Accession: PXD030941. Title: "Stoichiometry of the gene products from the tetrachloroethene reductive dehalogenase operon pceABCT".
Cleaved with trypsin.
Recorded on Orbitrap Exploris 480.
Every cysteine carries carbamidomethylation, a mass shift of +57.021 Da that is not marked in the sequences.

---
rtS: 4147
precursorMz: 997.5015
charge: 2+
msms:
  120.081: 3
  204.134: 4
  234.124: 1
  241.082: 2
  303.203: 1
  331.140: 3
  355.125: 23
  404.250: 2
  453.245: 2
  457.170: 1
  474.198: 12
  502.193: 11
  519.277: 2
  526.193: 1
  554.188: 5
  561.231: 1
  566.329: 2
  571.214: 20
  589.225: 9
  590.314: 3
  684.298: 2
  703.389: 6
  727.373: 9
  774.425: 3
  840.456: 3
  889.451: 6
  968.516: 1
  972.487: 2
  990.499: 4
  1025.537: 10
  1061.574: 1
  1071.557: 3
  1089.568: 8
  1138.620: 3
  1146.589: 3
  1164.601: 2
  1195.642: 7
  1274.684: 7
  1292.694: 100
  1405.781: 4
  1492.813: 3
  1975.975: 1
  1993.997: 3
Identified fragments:
| m/z | ion |
|---|---|
| 204.134 | y2 +GK |
| 303.203 | y3 +V |
| 404.250 | y4 +T |
| 519.277 | y5 +D |
| 590.314 | y6 +A |
| 727.373 | y7 +H |
| 840.456 | y8 +I |
| 968.516 | y9 +Q |
| 1025.537 | y10 +G |
| 1138.620 | y11 +L |
| 1195.642 | y12 +G |
| 1292.694 | y13 +P |
| 1405.781 | y14 +L |
| 703.389 | y14²⁺ |
| 1492.813 | y15 +S |
| 241.082 | b2 +[-17.0265]-QE |
| 355.125 | b3 +N |
| 502.193 | b4 +F |
| 589.225 | b5 +S |
| 1274.684 | y13-H2O |
| 571.214 | b5-H2O |
| 684.298 | b6-H2O |
| 474.198 | a4 |
| 561.231 | a5 |
| 1993.997 | precursor |
| 453.245 | internal PGLGQ |
| 566.329 | internal PGLGQI |
| 120.081 | immonium F |
Putative peptide: [-17.0265]-QENFSLPGLGQIHADTVGK, confident
Elemental formula: C88H136N24O29 | Theoretical neutral mass: 1992.9905 Da | Explained intensity: 85% | Backbone bonds with an ion: 16 of 18 | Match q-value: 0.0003 | Measured neutral mass: 1992.988 Da | Residues whose order the peaks leave open: Q1-E2, G18-K19